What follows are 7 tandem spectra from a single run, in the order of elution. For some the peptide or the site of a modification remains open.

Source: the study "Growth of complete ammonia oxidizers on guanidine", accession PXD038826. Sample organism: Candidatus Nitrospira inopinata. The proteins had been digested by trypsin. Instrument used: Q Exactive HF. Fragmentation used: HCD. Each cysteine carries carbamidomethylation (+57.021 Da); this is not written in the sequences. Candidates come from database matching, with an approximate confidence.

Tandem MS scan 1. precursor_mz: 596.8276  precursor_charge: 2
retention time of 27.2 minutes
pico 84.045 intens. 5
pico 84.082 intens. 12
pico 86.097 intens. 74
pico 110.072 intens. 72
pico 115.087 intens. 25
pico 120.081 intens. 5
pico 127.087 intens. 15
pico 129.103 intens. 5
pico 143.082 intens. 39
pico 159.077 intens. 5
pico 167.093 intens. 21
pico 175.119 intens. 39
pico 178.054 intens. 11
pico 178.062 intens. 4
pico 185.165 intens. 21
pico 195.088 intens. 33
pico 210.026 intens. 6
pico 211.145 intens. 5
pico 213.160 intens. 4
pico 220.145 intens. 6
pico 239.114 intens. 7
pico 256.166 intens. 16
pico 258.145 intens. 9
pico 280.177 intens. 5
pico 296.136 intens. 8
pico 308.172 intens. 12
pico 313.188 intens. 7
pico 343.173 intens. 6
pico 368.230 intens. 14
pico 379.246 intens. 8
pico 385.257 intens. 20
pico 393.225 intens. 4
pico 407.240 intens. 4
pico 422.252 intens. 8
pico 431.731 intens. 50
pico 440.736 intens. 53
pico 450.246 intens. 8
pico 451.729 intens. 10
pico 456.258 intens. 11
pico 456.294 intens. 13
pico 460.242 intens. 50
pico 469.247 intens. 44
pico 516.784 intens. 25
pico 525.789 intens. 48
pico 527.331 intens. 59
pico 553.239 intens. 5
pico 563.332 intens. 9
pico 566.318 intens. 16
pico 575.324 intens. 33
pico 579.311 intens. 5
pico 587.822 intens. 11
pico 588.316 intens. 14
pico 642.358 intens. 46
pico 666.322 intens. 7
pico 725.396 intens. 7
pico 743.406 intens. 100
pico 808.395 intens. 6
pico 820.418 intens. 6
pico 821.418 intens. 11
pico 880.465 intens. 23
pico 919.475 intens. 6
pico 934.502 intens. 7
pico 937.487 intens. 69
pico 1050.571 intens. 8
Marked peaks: 175.119 (y1 +R); 385.257 (y3 +PI); 456.294 (y4 +A); 527.331 (y5 +A); 642.358 (y6 +D); 743.406 (y7 +T); 880.465 (y8 +H); 440.736 (y8^2); 937.487 (y9 +G); 469.247 (y9^2); 1050.571 (y10 +I); 525.789 (y10^2); 143.082 (b1 +(carb)-V); 256.166 (b2 +I); 313.188 (b3 +G); 450.246 (b4 +H); 666.322 (b6 +TD); 808.395 (b8 +AA); 368.230 (y3-17); 725.396 (y7-18); 431.731 (y8-18^2); 919.475 (y9-18); 460.242 (y9-18^2); 516.784 (y10-18^2); 115.087 (a1); 422.252 (a4); 587.822 (precursor-18^2); 588.316 (precursor-17^2); 167.093 (int GH-28); 195.088 (int GH); 211.145 (int PI); 239.114 (int HT); 296.136 (int GHT); 308.172 (int IGH); 86.097 (immonium L/I); 110.072 (immonium H)
Peptide: (carb)-VIGHTDAAPIR
Chance of being right: 90%
Modified residues: carbamylation on the N-terminus | Intensity explained: 81% | Bond coverage: 9 of 10 | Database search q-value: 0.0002

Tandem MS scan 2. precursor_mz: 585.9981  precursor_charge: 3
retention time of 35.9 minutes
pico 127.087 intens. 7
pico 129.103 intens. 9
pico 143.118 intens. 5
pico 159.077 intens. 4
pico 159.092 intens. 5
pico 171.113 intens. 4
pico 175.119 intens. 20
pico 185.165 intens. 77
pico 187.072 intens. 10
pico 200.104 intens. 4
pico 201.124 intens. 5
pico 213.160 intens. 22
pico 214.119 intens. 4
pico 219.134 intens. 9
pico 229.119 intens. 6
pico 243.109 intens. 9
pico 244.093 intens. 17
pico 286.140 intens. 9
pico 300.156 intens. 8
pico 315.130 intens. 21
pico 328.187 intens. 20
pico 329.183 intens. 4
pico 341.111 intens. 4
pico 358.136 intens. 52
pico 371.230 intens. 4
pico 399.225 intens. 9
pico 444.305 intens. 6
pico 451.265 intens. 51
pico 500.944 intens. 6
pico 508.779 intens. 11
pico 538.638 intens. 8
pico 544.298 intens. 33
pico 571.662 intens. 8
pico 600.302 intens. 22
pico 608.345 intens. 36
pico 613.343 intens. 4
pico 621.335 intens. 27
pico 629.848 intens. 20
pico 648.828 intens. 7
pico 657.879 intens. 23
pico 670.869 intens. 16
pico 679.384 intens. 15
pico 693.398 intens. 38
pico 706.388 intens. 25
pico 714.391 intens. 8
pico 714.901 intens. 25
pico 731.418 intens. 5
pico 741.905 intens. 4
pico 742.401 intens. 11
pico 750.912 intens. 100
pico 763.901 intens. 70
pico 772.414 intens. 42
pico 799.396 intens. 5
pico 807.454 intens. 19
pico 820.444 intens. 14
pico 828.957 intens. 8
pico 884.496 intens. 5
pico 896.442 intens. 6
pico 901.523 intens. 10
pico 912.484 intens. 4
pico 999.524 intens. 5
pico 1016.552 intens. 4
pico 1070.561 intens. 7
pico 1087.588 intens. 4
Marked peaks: 175.119 (y1 +R); 444.305 (y3 +LR); 731.418 (y6 +TGE); 901.523 (y8 +AV); 451.265 (y8^2); 1016.552 (y9 +D); 508.779 (y9^2); 1087.588 (y10 +A); 544.298 (y10^2); 629.848 (y11^2 +K(carb)); 679.384 (y12^2 +V); 714.901 (y13^2 +A); 772.414 (y14^2 +D); 828.957 (y15^2 +L); 213.160 (b2 +VL); 328.187 (b3 +D); 399.225 (b4 +A); 613.343 (y5-17); 714.391 (y6-17); 884.496 (y8-17); 999.524 (y9-17); 1070.561 (y10-17); 621.335 (y11-17^2); 670.869 (y12-17^2); 706.388 (y13-17^2); 763.901 (y14-17^2); 820.444 (y15-17^2); 185.165 (a2); 371.230 (a4); 143.118 (int AV-28); 159.077 (int TG); 171.113 (int AV); 187.072 (int DA); 201.124 (int VT); 229.119 (int LD); 286.140 (int DAV); 300.156 (int LDA); 329.183 (int AVTG)
Peptide: VLDAVK(carb)ADAVTGELRR
Chance of being right: 85%
Runners-up: none of these, probability 15%
Modified residues: carbamylation on K6 | Intensity explained: 59% | Bond coverage: 11 of 15 | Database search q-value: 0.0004

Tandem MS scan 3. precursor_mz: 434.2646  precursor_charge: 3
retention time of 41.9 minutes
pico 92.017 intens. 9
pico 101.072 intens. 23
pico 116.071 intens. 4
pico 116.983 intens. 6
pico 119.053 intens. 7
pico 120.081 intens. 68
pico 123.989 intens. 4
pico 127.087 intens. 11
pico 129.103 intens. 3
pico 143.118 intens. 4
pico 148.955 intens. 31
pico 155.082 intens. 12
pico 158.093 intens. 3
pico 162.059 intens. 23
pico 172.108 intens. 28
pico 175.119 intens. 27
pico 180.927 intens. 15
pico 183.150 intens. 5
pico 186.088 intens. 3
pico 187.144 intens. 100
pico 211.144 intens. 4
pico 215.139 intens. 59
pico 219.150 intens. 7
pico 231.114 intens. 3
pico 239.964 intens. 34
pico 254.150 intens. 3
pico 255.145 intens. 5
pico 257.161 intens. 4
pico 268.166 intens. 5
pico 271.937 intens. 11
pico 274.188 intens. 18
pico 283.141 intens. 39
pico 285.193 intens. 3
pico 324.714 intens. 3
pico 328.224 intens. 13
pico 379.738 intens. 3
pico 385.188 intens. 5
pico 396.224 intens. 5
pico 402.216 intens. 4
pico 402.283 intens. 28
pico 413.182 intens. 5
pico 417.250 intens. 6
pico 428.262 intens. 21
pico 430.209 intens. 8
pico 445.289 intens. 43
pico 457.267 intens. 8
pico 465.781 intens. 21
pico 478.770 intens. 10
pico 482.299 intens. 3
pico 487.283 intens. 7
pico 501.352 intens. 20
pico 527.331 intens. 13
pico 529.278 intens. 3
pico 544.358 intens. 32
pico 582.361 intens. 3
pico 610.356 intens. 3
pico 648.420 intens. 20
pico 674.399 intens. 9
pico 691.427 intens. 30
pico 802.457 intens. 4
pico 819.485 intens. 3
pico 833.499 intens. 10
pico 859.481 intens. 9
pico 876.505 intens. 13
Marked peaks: 175.119 (y1 +R); 274.188 (y2 +V); 445.289 (y3 +K(carb)); 544.358 (y4 +V); 691.427 (y5 +F); 819.485 (y6 +Q); 876.505 (y7 +G); 487.283 (y8^2 +P); 215.139 (b2 +TL); 328.224 (b3 +L); 482.299 (b5 +PG); 610.356 (b6 +Q); 158.093 (y1-17); 257.161 (y2-17); 527.331 (y4-17); 674.399 (y5-17); 802.457 (y6-17); 859.481 (y7-17); 478.770 (y8-17^2); 187.144 (a2); 582.361 (a6); 428.262 (precursor-18^3); 127.087 (int PG-28); 155.082 (int PG); 183.150 (int LP-28); 186.088 (int GQ); 211.144 (int LP); 268.166 (int LPG); 283.141 (int PGQ); 396.224 (int LPGQ); 430.209 (int PGQF); 529.278 (int PGQFV); 101.072 (immonium Q); 120.081 (immonium F)
Peptide: TLLPGQFVK(carb)VR
Chance of being right: 90%
Modified residues: carbamylation on K9 | Intensity explained: 65% | Bond coverage: 9 of 10 | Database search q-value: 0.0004

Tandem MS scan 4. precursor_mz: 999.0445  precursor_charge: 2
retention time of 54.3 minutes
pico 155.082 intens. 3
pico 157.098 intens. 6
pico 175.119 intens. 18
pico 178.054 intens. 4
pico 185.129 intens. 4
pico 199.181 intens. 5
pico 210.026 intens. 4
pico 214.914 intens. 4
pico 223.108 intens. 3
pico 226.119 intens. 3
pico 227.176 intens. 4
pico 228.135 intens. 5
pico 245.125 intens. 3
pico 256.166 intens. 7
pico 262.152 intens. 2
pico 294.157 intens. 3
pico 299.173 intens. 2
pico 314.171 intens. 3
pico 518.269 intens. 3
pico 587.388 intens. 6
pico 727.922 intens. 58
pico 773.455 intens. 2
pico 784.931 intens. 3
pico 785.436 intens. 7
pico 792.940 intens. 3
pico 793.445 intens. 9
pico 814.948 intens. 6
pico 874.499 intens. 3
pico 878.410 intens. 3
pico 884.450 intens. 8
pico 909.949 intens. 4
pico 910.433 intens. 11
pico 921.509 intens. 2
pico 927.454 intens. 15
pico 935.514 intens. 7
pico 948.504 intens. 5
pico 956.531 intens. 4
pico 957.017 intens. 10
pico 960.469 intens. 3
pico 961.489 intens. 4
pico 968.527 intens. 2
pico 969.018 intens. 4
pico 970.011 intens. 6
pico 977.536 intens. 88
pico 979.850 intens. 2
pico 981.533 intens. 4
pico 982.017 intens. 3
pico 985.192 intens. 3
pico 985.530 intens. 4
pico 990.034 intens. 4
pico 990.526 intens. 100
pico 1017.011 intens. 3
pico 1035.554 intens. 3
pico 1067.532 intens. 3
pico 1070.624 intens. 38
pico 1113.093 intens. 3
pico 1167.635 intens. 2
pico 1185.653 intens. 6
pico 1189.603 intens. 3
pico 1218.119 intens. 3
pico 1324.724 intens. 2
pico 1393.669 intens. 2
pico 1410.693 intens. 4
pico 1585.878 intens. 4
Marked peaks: 175.119 (y1 +R); 262.152 (y2 +S); 587.388 (y5 +IIV); 773.455 (y7 +GE); 874.499 (y8 +T); 1070.624 (y10 +PV); 1185.653 (y11 +D); 727.922 (y13^2 +IR); 785.436 (y14^2 +D); 157.098 (b1 +(carb)-L); 228.135 (b2 +A); 299.173 (b3 +A); 927.454 (b8); 1410.693 (b13); 245.125 (y2-17); 1167.635 (y11-18); 1324.724 (y12-17); 910.433 (b8-17); 1393.669 (b13-17); 990.034 (precursor-18^2); 990.526 (precursor-17^2); 199.181 (int II-28); 227.176 (int II)
Peptide: (carb)-LAAEDIRDPVTGEIIVSR
Chance of being right: 85%
Runners-up: none of these, probability 15%
Modified residues: carbamylation on the N-terminus | Intensity explained: 55% | Bond coverage: 12 of 17 | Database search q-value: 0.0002

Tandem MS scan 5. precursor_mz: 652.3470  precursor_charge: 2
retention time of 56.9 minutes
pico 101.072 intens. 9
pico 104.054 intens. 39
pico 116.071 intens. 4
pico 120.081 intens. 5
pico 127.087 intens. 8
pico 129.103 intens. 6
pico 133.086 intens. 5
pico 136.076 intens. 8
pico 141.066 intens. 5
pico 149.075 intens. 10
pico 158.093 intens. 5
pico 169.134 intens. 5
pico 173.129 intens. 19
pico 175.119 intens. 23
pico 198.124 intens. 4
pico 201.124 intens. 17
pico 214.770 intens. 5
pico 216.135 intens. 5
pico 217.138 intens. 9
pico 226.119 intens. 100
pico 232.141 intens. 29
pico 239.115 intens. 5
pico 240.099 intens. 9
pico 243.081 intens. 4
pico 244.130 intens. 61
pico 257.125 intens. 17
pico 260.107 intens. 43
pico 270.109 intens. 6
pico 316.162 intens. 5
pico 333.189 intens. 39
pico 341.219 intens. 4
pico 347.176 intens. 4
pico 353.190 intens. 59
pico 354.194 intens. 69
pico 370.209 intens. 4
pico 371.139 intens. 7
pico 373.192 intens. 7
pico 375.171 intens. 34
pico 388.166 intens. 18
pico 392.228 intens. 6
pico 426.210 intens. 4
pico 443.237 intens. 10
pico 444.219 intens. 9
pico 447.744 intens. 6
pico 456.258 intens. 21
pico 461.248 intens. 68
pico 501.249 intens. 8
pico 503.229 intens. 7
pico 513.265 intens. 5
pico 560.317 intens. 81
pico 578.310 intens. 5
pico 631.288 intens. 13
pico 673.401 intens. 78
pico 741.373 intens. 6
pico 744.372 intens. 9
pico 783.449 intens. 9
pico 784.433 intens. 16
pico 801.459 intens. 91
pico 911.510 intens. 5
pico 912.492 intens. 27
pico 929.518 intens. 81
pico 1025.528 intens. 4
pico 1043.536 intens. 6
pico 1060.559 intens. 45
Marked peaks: 175.119 (y1 +R); 232.141 (y2 +G); 333.189 (y3 +T); 461.248 (y4 +Q); 560.317 (y5 +V); 673.401 (y6 +L); 801.459 (y7 +Q); 929.518 (y8 +Q); 1060.559 (y9 +M); 244.130 (b2 +(carb)-SI); 375.171 (b3 +M); 503.229 (b4 +Q); 631.288 (b5 +Q); 744.372 (b6 +L); 158.093 (y1-17); 316.162 (y3-17); 443.237 (y4-18); 444.219 (y4-17); 783.449 (y7-18); 784.433 (y7-17); 392.228 (y7-18^2); 911.510 (y8-18); 912.492 (y8-17); 456.258 (y8-18^2); 1043.536 (y9-17); 226.119 (b2-18); 216.135 (a2); 347.176 (a3); 257.125 (int QQ); 260.107 (int MQ); 341.219 (int QLV); 370.209 (int QQL); 373.192 (int IMQ); 388.166 (int MQQ); 501.249 (int IMQQ); 101.072 (immonium Q); 104.054 (immonium M)
Peptide: (carb)-SIMQQLVQTGR
Chance of being right: 90%
Modified residues: carbamylation on the N-terminus | Intensity explained: 77% | Bond coverage: 9 of 10 | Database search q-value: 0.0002

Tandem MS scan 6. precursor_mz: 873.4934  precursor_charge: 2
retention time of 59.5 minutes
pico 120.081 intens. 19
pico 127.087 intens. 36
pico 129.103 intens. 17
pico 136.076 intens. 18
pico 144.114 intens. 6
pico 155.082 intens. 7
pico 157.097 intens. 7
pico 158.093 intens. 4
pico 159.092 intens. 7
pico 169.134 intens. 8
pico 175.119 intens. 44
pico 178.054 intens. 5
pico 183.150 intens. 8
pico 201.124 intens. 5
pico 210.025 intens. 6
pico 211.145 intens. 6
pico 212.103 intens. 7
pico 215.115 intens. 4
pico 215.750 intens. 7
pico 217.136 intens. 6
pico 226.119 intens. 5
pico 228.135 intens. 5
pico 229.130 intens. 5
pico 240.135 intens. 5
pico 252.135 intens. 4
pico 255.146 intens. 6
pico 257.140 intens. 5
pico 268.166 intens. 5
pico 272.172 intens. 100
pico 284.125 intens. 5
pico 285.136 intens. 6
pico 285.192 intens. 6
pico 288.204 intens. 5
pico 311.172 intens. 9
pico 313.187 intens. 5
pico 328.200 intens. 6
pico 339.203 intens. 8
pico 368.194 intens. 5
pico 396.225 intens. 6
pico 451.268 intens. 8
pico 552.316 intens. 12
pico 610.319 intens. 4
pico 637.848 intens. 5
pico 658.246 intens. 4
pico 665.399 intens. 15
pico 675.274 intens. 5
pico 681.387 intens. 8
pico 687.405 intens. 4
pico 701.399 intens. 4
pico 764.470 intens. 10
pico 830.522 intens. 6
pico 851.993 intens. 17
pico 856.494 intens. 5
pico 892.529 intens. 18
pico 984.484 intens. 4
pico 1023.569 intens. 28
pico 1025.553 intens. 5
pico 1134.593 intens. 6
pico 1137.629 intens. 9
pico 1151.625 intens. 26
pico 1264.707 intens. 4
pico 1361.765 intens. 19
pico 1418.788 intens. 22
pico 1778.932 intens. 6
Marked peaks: 175.119 (y1 +R); 288.204 (y2 +L); 451.268 (y3 +Y); 552.316 (y4 +T); 665.399 (y5 +L); 764.470 (y6 +V); 892.529 (y7 +Q); 1023.569 (y8 +M); 1151.625 (y9 +Q); 1264.707 (y10 +L); 1361.765 (y11 +P); 681.387 (y11^2); 1418.788 (y12 +G); 229.130 (b2 +(carb)-KG); 328.200 (b3 +V); 158.093 (y1-17); 1134.593 (y9-17); 212.103 (b2-17); 311.172 (b3-17); 368.194 (b4-17); 144.114 (a1); 127.087 (int GP-28); 129.103 (int GV-28); 155.082 (int GP); 157.097 (int GV); 183.150 (int PL-28); 211.145 (int PL); 228.135 (int QV); 268.166 (int GPL); 339.203 (int PLQ); 396.225 (int GPLQ); 136.076 (immonium Y)
Peptide: (carb)-KGVGPLQMQVLTYLR
Chance of being right: 65%
Runners-up: K(carb)GVGPLQMQVLTYLR, probability 20%; none of these, probability 15%
The peaks do not settle the modification site.

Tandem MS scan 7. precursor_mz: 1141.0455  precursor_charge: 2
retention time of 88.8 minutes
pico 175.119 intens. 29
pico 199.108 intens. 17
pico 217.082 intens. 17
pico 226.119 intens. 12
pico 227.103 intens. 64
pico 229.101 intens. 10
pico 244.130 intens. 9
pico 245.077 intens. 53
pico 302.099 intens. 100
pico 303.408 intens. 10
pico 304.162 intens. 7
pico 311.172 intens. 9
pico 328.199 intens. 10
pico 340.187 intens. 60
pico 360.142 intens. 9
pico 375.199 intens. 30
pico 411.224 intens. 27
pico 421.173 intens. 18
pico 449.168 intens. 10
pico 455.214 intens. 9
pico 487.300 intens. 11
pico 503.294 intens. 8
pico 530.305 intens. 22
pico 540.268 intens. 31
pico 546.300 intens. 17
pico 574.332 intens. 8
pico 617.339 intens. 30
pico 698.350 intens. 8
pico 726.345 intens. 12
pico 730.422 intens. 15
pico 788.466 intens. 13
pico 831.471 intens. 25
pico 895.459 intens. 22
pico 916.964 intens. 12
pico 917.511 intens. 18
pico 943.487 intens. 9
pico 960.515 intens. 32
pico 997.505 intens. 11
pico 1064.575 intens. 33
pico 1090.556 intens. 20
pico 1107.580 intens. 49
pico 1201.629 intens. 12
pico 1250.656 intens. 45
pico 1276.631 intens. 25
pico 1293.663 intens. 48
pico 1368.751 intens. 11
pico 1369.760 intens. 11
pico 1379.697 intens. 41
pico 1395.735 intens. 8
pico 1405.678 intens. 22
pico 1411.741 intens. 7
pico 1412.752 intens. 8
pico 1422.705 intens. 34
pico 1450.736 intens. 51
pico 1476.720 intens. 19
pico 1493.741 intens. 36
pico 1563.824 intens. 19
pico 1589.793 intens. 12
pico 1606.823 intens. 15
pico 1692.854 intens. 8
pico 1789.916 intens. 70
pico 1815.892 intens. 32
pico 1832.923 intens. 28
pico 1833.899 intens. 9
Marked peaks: 175.119 (y1 +R); 304.162 (y2 +E); 375.199 (y3 +A); 546.300 (y4 +K(carb)); 617.339 (y5 +A); 730.422 (y6 +L); 831.471 (y7 +T); 960.515 (y8 +E); 1107.580 (y9 +F); 1293.663 (y10 +W); 1422.705 (y11 +E); 1493.741 (y12 +A); 1606.823 (y13 +L); 1832.923 (y15 +PE); 916.964 (y15^2); 245.077 (b2 +DE); 302.099 (b3 +G); 449.168 (b4 +F); 943.487 (y8-17); 1090.556 (y9-17); 1276.631 (y10-17); 1405.678 (y11-17); 1476.720 (y12-17); 1589.793 (y13-17); 1815.892 (y15-17); 217.082 (a2); 421.173 (a4); 199.108 (int PE-28); 227.103 (int PE); 340.187 (int PEL); 411.224 (int PELA); 540.268 (int PELAE); 726.345 (int PELAEW)
Peptide: DEGFPELAEWFETLAK(carb)AER
Chance of being right: 85%
Runners-up: none of these, probability 15%
Modified residues: carbamylation on K16 | Intensity explained: 64% | Bond coverage: 16 of 18 | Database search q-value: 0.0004